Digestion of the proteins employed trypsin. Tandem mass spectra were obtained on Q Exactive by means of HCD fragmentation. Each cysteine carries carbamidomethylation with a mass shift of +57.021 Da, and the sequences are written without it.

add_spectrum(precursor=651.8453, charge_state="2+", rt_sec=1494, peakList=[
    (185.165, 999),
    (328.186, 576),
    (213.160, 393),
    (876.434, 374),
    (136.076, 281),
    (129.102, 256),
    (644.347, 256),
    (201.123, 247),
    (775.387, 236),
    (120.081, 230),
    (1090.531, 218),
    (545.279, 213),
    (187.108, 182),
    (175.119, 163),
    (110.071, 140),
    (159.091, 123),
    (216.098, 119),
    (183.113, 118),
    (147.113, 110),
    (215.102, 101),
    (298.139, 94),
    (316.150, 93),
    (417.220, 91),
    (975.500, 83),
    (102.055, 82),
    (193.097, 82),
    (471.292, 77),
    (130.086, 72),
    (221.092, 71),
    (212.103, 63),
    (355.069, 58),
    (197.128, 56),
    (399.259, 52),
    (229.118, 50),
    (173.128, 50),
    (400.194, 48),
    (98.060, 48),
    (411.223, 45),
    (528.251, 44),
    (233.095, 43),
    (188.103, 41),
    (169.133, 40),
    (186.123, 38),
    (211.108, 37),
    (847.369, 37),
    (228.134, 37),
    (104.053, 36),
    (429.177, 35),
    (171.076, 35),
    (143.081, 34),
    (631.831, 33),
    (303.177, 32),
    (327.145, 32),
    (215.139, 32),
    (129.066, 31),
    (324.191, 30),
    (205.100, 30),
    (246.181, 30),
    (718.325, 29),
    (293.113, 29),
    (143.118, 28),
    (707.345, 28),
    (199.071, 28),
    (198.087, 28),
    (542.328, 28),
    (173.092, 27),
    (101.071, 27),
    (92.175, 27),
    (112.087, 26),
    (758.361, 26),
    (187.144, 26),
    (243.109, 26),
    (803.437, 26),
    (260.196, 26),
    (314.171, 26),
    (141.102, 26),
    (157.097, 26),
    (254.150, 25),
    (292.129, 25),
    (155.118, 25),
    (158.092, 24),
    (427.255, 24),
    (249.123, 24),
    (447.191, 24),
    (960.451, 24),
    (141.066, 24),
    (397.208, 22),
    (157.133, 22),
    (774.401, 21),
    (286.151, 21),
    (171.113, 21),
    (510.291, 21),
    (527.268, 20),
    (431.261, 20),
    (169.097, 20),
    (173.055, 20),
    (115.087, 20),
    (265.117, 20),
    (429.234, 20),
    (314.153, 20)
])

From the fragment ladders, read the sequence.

The uncharged mass of the precursor at m/z 651.8453 (2+) is 1301.676 Da.

Take water plus a proton (19.018) as the start and read the y series from the C-terminus:
y1 175.119: +156.101 = R
y2 303.177: +128.058 = Q
y3 417.220: +114.043 = N
y4 545.279: +128.059 = Q
y5 644.347: +99.068 = V
y6 775.387: +131.040 = M
y7 876.434: +101.047 = T
y8 975.500: +99.066 = V
y9 1090.531: +115.031 = D
Delta mass, final y ion to intact peptide (MH+): 212.15 = a gap that may be L/I + V (this step gives no order)

b-ion ladder, read starting at the N-terminus, from a single proton (1.007):
b2 213.160: +212.153 = a gap that may be L/I + V (this step gives no order)
b3 328.186: +115.026 = D
b4 427.255: +99.069 = V

Reading, N- to C-terminus: <212.153>DVTMVQNQR (unresolved stretches are given as masses).

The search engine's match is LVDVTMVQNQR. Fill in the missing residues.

LV accounts for the 212.153 gap (calc. 212.152).
Calculated mass 1301.676 Da; observed 1301.676 Da.

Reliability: 99%
Explained peaks:
175.119	y1
303.177	y2
417.220	y3
545.279	y4
644.347	y5
775.387	y6
876.434	y7
975.500	y8
1090.531	y9
213.160	b2
328.186	b3
427.255	b4
158.092	y1-NH3
286.151	y2-NH3
400.194	y3-NH3
527.268	y4-H2O
528.251	y4-NH3
758.361	y6-NH3
510.291	b5-H2O
185.165	a2
399.259	a4
173.128	int. VT-CO
183.113	int. VT-H2O
187.108	int. VD-CO
201.123	int. VT
205.100	int. TM-CO
215.102	int. VD
228.134	int. VQ
233.095	int. TM
243.109	int. QN
298.139	int. DVT-H2O
314.171	int. VDV
316.150	int. DVT
447.191	int. DVTM
101.071	Q immonium
104.053	M immonium
112.087	R-NH3 immonium